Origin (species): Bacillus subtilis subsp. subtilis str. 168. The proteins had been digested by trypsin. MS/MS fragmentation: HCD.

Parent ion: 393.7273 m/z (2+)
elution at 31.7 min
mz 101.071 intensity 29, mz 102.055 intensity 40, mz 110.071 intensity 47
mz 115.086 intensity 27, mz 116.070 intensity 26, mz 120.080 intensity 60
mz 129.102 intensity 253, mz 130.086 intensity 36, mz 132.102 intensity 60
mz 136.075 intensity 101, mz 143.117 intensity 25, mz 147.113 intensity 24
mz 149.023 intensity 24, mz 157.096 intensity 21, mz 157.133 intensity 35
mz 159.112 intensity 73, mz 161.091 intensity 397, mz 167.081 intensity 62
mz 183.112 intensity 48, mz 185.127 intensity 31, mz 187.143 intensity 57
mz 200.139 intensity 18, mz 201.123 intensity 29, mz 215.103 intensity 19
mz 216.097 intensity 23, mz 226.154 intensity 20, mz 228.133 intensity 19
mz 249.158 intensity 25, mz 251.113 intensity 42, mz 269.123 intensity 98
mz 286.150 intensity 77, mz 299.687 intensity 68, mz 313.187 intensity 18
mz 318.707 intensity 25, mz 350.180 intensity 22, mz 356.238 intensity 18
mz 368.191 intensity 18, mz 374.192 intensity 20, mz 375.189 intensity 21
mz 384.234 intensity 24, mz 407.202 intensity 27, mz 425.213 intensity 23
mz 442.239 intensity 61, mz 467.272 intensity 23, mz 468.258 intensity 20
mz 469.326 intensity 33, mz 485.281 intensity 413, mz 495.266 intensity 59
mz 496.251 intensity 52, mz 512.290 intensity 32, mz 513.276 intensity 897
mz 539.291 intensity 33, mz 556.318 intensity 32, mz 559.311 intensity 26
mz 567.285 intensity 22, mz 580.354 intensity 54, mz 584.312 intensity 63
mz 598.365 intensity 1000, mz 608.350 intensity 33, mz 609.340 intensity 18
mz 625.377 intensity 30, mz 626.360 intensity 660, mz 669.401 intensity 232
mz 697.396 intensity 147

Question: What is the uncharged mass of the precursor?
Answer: 785.440 Da, which is the difference m/z − 1.00728 multiplied by 2.

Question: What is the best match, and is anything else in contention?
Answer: ERVGAIAA - 0.98

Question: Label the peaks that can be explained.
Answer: {"a1+": 102.06, "int. VG-CO": 129.10, "int. VG": 157.10, "int. AI-CO": 157.13, "y2+": 161.09, "int. AI": 185.13, "int. VGA": 228.13, "b2-NH3+": 269.12, "b2+": 286.15, "int. GAIA": 313.19, "b3-NH3+": 368.19, "int. RVGA": 384.23, "b4-NH3+": 425.21, "b4+": 442.24, "a5+": 485.28, "b5-H2O+": 495.27, "b5-NH3+": 496.25, "b5+": 513.28, "a6+": 598.37, "b6-H2O+": 608.35, "b6+": 626.36, "a7+": 669.40, "b7+": 697.40}

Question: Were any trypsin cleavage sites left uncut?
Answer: Cleavage did not occur after R2; the total is 1.

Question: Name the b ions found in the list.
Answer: b2, b4, b5, b6 and b7.

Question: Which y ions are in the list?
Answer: y2.